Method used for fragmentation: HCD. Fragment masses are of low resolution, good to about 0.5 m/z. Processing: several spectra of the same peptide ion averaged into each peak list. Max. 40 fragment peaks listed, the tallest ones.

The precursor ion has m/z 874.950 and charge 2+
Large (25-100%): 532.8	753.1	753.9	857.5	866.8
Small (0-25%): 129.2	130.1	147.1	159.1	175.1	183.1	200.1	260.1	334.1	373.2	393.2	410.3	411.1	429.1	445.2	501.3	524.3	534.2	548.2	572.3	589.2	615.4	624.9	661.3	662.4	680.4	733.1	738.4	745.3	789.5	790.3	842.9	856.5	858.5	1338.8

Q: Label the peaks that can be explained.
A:
147.1: y1+
260.1: y2+
373.2: y3+
501.3: y4+
572.3: y5+
1338.8: y12+
789.5: y15++
411.1: b5+
662.4: b7+
532.8: b11++
589.2: b12++
624.9: b13++
393.2: b5-H2O+
866.8: parent-NH3++

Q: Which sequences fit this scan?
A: NGPAANHASDELAQILK
Conf.: very strong, 98%

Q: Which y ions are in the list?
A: y1, y2, y3, y4, y5, y12 and y15.